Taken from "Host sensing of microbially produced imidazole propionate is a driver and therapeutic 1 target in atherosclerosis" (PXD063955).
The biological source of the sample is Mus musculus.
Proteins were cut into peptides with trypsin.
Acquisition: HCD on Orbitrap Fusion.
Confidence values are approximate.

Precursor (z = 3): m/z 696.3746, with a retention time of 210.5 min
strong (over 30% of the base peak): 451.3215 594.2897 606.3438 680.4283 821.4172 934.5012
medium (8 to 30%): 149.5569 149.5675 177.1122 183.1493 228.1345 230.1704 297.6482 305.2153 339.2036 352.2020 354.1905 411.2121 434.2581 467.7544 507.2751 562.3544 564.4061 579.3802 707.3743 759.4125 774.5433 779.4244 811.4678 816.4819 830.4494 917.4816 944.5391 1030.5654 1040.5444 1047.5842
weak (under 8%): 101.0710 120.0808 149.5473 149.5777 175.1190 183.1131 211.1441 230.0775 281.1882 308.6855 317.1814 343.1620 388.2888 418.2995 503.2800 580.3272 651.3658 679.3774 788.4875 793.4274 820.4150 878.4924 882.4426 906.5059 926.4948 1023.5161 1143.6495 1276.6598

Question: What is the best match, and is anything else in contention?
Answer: [+304.2071]-EC[+57.0215]LNLLNDMTQK[+304.2071] [0.99]

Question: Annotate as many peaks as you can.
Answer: 451.3215: y1, 579.3802: y2, 680.4283: y3, 811.4678: y4, 926.4948: y5, 1040.5444: y6, 434.2581: b1, 594.2897: b2, 707.3743: b3, 821.4172: b4, 934.5012: b5, 1047.5842: b6, 1276.6598: b8, 562.3544: y2-NH3, 1023.5161: y6-NH3, 917.4816: b5-NH3, 1030.5654: b6-NH3, 679.3774: a3, 793.4274: a4, 906.5059: a5, 228.1345: internal-LN, 230.0775: internal-ND, 343.1620: internal-LND, 101.0710: immonium Q, 305.2153: tag ion

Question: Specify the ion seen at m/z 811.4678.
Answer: The peak at m/z 811.4678 belongs to y4, i.e. the last 4 residues (MTQK), charge 1+.

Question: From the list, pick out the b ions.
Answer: b1, b2, b3, b4, b5, b6 and b8.